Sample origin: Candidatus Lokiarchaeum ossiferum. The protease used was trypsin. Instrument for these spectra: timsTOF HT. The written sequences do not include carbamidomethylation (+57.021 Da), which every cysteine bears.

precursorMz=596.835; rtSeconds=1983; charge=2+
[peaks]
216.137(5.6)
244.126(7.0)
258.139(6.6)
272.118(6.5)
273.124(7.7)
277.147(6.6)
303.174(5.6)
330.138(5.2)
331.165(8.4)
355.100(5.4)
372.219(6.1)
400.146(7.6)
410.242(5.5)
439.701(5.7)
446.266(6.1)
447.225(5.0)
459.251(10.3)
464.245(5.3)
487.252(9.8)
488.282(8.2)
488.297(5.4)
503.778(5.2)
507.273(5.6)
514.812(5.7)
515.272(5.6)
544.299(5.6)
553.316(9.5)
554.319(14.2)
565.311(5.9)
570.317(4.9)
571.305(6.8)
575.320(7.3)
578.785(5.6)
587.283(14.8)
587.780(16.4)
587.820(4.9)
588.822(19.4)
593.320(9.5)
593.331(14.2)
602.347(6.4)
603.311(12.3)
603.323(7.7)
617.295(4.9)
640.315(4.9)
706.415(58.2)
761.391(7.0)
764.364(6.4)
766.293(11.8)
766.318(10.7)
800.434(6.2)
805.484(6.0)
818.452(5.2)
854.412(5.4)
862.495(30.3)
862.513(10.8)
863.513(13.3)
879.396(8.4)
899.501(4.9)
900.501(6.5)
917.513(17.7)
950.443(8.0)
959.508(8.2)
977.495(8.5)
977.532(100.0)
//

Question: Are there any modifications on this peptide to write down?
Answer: Nope.

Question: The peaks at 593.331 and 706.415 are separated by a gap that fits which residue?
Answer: The observed gap, 113.084, agrees with the residue mass of leucine or isoleucine (L/I), 113.084.

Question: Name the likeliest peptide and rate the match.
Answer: {"SKDGVIFAVEK": 0.99}

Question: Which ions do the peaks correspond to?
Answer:
mz,ion
216.14,b2
244.13,b5++
331.17,b3
446.27,y4
447.23,internal-FAVE
459.25,b9++
487.25,b5
515.27,b10-NH3++
553.32,y10++
575.32,y5-H2O
587.82,prec-H2O++
593.33,y5
706.42,y6
800.43,b8-H2O
805.48,y7
818.45,b8
862.50,y8
899.50,b9-H2O
917.51,b9
959.51,y9-H2O
977.53,y9